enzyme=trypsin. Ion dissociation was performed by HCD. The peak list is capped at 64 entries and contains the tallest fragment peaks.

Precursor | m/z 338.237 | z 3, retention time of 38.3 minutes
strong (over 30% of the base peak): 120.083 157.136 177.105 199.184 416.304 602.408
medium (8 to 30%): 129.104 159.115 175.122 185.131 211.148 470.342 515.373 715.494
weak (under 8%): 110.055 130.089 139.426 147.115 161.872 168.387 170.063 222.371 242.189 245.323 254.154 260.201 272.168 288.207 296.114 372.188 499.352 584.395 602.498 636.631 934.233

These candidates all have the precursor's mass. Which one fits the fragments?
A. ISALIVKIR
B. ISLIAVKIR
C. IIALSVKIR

The answer is IIALSVKIR, option C.

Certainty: almost certain, 98%
What each peak is: 602.41: y5, 199.18: a2, 157.14: int. IA-CO, 416.30: y3, 515.37: y4, 185.13: int. IA, 175.12: y1, 715.49: y6, 288.21: y2, 584.40: y5-H2O, 242.19: int. KI